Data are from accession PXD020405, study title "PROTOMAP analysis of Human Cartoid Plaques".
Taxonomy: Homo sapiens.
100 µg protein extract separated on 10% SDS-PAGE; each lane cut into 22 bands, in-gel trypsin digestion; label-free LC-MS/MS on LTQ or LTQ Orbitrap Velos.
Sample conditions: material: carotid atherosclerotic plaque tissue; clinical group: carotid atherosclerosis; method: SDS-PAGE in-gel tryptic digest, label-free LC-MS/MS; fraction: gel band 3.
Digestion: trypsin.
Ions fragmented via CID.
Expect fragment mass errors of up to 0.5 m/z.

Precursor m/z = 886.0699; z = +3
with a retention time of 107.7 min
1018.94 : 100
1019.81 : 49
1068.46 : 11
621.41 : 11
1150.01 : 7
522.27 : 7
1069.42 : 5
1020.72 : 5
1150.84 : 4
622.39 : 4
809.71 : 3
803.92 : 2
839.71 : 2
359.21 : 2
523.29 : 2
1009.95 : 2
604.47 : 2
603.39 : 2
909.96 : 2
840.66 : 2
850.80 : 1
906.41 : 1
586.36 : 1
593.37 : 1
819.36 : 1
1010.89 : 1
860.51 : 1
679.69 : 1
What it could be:
#1 DDQYVPQC[+71.0371]DDLGHFIPLQC[+57.0215]HGK (unlikely)
Ion assignments:
mz,ion
839.71,y7+
1018.94,y17++
1068.46,y18++ +V
809.71,y20+++ +QY
359.21,b3+ +DDQ
522.27,b4+ +Y
621.41,b5+ +V
523.29,b4+ isotope
622.39,b5+ isotope
840.66,y7+ isotope